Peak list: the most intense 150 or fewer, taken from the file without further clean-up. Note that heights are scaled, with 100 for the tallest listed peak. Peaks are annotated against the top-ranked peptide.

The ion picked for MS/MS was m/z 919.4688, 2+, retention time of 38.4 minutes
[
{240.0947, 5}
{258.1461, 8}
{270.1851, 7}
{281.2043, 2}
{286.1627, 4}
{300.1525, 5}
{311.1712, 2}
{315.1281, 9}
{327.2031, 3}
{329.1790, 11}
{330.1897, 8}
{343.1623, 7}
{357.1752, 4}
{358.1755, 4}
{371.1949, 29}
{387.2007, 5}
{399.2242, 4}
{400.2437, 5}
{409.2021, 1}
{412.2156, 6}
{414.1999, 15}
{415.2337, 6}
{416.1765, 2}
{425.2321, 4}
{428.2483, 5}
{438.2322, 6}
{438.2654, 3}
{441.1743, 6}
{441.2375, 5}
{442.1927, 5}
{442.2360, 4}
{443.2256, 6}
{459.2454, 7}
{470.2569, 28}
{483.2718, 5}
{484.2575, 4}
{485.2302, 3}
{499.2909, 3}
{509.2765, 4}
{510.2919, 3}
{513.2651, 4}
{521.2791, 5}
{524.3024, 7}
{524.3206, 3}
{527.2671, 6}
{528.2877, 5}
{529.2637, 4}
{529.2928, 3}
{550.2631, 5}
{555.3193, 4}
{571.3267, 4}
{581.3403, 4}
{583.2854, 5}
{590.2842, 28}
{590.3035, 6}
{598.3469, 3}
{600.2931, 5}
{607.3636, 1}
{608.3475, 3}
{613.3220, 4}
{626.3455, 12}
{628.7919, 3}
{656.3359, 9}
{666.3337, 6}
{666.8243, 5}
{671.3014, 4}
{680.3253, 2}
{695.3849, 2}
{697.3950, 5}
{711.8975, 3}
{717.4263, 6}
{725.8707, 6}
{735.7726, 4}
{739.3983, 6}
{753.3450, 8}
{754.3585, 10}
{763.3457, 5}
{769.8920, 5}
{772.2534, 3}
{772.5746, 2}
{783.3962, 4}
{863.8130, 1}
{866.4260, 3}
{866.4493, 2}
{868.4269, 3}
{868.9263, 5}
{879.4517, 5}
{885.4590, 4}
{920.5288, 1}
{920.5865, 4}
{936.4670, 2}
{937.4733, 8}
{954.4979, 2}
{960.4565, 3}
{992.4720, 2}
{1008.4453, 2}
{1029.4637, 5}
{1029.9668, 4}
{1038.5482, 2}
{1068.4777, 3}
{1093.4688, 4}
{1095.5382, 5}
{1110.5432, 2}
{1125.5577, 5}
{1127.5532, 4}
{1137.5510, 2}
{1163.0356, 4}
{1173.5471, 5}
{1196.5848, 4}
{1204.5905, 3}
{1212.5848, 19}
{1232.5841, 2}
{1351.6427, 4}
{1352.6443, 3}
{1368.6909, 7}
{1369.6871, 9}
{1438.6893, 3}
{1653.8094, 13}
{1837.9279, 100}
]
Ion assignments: 459.2454 -> y3, 590.2842 -> y4, 753.3450 -> y5, 866.4260 -> y6, 937.4733 -> y7, 1125.5577 -> y9, 1212.5848 -> y10, 656.3359 -> y11 2+, 1368.6909 -> y12, 769.8920 -> y14 2+, 1653.8094 -> y15, 300.1525 -> b3, 371.1949 -> b4, 470.2569 -> b5, 626.3455 -> b7, 441.2375 -> y3-H2O, 1351.6427 -> y12-NH3, 725.8707 -> y13-NH3 2+, 509.2765 -> b6-H2O, 608.3475 -> b7-H2O, 695.3849 -> b8-H2O, 954.4979 -> b11-H2O, 1837.9279 -> prec, 327.2031 -> internal AVGV, 343.1623 -> internal DAVG, 357.1752 -> internal ADAV, 416.1765 -> internal MHF, 1352.6443 -> y12-NH3 M+1, 1369.6871 -> y12 M+1
Possible sequences:
#1 IADAVGVSSTALYMHFR | 99%
Modifications: none
Molecular formula: C82H128N22O24S
Theoretical neutral mass: 1836.9193 Da
Intensity explained: 47%
Source protein: TetR-family transcriptional regulator (CCNA_01248, A0A0H3C8Z6)
Residues: 47-63
Order taken from the database: I1-A2, S9-T10, H15-R17

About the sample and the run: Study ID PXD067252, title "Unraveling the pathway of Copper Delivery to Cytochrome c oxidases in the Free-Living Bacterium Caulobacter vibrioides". The sample originates from Caulobacter vibrioides NA1000. Sample conditions: strain: NA1000; material: whole cells. Enzymatic digestion was performed using trypsin. The peptides were measured on timsTOF Pro.